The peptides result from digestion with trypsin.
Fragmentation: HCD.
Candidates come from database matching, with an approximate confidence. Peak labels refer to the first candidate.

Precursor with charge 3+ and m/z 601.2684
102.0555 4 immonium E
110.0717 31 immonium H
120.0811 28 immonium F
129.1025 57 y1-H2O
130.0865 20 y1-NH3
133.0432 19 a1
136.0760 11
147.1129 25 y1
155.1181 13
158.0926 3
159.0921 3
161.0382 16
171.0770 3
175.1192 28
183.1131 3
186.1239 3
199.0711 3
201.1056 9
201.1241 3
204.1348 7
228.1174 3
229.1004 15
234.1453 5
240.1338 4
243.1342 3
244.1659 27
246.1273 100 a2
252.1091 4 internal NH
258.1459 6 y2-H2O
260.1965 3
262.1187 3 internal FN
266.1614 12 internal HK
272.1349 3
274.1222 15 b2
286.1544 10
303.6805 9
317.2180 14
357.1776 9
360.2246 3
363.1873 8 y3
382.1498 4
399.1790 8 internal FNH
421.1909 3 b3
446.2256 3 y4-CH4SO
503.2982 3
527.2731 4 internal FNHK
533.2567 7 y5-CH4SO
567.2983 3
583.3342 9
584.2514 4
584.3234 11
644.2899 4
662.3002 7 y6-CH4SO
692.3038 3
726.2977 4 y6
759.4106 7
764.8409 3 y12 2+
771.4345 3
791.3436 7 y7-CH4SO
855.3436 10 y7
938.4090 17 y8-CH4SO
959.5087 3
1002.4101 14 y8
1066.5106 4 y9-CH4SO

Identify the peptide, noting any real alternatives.
#1 C(+57.02)LFNHKFEESM(+15.99)SEK, 99%

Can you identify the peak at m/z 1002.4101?
The ion observed at m/z 1002.4101 is y8. It represents the last 8 residues (FEESMSEK), charge 1+.

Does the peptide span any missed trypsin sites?
Uncut after K6; total 1.